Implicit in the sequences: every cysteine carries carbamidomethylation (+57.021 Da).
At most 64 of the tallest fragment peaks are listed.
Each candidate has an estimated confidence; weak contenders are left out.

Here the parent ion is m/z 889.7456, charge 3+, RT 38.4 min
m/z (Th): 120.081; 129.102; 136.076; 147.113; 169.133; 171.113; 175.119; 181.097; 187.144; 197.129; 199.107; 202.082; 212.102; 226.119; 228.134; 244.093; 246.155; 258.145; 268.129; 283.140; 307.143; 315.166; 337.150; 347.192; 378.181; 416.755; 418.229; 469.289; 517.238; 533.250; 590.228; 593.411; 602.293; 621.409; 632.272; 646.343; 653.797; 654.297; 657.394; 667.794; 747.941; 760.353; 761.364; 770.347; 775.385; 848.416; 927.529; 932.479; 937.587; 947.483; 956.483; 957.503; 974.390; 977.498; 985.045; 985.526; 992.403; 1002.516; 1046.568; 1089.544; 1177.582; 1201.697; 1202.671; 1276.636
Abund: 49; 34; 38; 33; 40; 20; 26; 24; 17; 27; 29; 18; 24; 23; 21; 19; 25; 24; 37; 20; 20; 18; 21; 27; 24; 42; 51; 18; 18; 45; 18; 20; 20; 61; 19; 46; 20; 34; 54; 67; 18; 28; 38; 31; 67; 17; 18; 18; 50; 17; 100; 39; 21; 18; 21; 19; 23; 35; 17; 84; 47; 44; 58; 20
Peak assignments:
147.113 y1 +K
347.192 y3 +AE
418.229 y4 +A
533.250 y5 +D
646.343 y6 +L
775.385 y7 +E
1002.516 y9 +NL
1089.544 y10 +S
590.228 b5
992.403 b9
129.102 y1-H2O
258.145 y2-H2O
315.166 y6-NH3++
974.390 b9-H2O
Shortlist:
1) MTNNEDSLSPTSSTLSNLELDAAEK (90%)
Chemical formula: C108H179N29O47S; Theoretical neutral mass: 2666.2229 Da; Mass error: -3.0 ppm; Share of listed intensity explained: 26%; Cleavages seen: 10 of 24; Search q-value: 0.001; Species: Homo sapiens; Observed mass: 2666.215 Da
Another precursor seems to contribute: GADFLVTEVENGGSLGSK/2 at m/z 890.45, with b3 244.093, y9 848.416, b9 932.479, y10 947.483, y13 1276.636

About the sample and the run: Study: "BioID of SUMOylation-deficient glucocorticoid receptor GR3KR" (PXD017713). Sample source (organism): Homo sapiens. Recorded for this sample: strain: Flp-In 293 T-REx; material: cells; genotype: BirA*-GR3KR SUMOylation-deficient glucocorticoid receptor (K277,293,703R), tetracycline-inducible; treatment: vehicle (ethanol); time: 6 h; extract: Strep-Tactin biotin pull-down. Digestion of the proteins employed trypsin. Spectra from LTQ Orbitrap Elite, fragmentation method HCD.